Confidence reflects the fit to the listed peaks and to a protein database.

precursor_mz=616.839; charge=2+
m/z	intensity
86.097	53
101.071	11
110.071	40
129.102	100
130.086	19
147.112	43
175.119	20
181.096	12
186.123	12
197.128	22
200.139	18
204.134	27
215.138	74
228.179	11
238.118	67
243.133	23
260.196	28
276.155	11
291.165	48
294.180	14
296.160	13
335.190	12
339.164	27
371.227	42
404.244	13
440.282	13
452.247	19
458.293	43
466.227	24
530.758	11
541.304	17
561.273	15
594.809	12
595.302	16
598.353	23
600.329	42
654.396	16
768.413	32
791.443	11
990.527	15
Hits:
  EIAQHLHISGK - confident
Modifications: none
Theoretical neutral mass: 1231.6673 Da
Explained intensity: 51%
Bond coverage: 8 of 10
Source protein: Putative Fimbriae Z protein (NITMOv2_3919, A0A0K2GHG9)
Taxon: Nitrospira moscoviensis
Precursor neutral mass: 1231.663 Da
Assignments:
immonium L/I: 86.10
immonium Q: 101.07
immonium H: 110.07
y1-18: 129.10
y1-17: 130.09
y1: 147.11
y2-18: 186.12
y2: 204.13
a2: 215.14
b2: 243.13
y3: 291.17
b3-18: 296.16
y4: 404.24
y5: 541.30
b5-18: 561.27
y6: 654.40
y7: 791.44
y9: 990.53

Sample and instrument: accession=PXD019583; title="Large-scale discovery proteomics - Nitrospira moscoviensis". Source species: Nitrospira moscoviensis. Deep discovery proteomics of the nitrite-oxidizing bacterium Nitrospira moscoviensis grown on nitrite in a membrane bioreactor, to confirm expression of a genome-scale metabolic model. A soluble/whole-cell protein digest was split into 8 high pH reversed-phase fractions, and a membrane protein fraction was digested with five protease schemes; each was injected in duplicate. Proteins were subjected to digestion with trypsin. Note that the instrument was Q Exactive.